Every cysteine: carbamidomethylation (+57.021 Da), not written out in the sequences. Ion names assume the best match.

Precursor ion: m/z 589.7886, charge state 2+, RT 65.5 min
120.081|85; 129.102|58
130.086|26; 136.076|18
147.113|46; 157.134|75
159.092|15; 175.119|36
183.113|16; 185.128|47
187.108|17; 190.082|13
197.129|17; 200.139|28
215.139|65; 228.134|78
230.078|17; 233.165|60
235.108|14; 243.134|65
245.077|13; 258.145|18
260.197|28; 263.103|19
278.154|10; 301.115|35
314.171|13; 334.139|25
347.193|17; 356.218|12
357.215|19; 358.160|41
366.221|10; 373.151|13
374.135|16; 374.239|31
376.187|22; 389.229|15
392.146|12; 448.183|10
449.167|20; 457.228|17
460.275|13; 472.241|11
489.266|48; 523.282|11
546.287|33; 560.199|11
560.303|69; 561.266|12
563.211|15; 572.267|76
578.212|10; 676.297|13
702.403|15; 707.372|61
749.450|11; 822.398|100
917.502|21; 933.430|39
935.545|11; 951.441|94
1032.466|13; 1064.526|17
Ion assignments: y1 (147.113) | y2 (260.197) | y3 (374.239) | y4 (489.266) | y5 (560.303) | y6 (707.372) | y7 (822.398) | y8 (951.441) | y9 (1064.526) | b2 (228.134) | b9 (1032.466) | y1-H2O (129.102) | y1-NH3 (130.086) | y3-NH3 (357.215) | y4-NH3 (472.241) | y8-H2O (933.430) | a2 (200.139) | int(LE-CO) (215.139) | int(DN) (230.078) | int(DF-CO) (235.108) | int(LE) (243.134) | int(ED) (245.077) | int(DF) (263.103) | int(ADN) (301.115) | int(DFA) (334.139) | int(LED) (358.160) | int(EDF-H2O) (374.135) | int(EDF) (392.146) | int(FADN) (448.183) | int(DFAD) (449.167) | imm F (120.081)
Suggested sequence: (+43.01)-ALEDFADNIK (99%)
Molecular formula: C51H79N13O19
Explained intensity: 63%
Species: Homo sapiens
Measured neutral mass: 1177.563 Da
Residues whose order the peaks leave open: none

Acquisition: Organism: Homo sapiens. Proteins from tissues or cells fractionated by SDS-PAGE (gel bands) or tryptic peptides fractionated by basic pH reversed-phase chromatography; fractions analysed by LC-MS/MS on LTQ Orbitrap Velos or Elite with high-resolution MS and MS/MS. The sample: clinical group: histologically normal; time: adult; material: CD4+ T cells; extract: basic reversed-phase peptide fractionation; method: basic reversed-phase fractionation, LTQ Orbitrap Elite; fraction: 15. Proteins were proteolysed with trypsin. Precursor fragmentation: HCD.